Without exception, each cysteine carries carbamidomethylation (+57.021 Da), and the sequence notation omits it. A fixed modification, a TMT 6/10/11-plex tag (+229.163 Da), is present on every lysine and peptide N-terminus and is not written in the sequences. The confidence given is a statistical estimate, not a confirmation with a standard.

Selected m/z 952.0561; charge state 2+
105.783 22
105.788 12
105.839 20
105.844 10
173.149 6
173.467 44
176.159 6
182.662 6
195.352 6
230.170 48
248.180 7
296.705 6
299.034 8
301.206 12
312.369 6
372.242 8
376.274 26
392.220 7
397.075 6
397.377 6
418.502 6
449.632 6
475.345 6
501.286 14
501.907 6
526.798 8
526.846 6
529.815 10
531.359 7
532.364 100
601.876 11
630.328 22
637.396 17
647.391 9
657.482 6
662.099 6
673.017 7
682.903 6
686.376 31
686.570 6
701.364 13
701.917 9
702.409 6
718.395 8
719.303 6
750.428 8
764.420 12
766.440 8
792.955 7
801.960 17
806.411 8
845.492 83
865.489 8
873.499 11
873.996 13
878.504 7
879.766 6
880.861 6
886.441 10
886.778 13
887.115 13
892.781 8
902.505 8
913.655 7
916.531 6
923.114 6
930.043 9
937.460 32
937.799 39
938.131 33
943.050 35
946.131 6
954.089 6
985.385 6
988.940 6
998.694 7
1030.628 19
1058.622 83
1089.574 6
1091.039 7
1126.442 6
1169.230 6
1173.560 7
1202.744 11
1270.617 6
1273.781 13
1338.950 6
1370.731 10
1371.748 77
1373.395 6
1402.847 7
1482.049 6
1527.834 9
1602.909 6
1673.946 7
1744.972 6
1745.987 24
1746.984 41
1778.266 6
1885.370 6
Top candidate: AAEEAKPTDGVK
Reliability: secure, 99%
Mods: only the fixed ones
Calculated mass: 1902.1031 Da
Share of listed intensity explained: 50%
Backbone bonds with an ion: 10 of 11
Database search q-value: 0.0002
Protein: AMP-activated protein kinase glycogen-binding domain-containing protein (CTHT_0046280, G0S9L1)
Measured neutral mass: 1902.098 Da
Order not shown by the fragments: P7-T8
Identified fragments:
532.364 y3
1058.622 b6
845.492 y6
1371.748 b9
230.170 tag ion
943.050 parent-H2O(2+)
686.376 b9(2+)
376.274 y1
630.328 b4
1030.628 a6
637.396 y8(2+)
801.960 y11(2+)
501.286 b3
701.364 b5
1273.781 y8
301.206 b1
764.420 b11(2+)
1202.744 y7
601.876 y7(2+)
529.815 b6(2+)
647.391 y4
701.917 y9(2+)
1527.834 b11
372.242 b2
766.440 y10(2+)
792.955 y11-H2O(2+)
1602.909 y11
475.345 y2

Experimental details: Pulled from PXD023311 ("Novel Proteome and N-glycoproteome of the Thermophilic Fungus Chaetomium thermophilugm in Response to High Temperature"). The analysed material came from Thermochaetoides thermophila. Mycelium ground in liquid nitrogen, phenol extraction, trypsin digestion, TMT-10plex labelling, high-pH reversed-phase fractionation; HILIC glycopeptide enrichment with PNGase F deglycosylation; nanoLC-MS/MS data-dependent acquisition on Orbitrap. Recorded for this sample: strain: CGMCC 3.17990; material: mycelium; medium: CCM medium; time: 3 days growth; temperature: 30, 50 and 55 °C mixed in one TMT set; fraction: 10. The sample was digested using trypsin. The fragmentation method was HCD, and the measurements were made on Q Exactive Plus.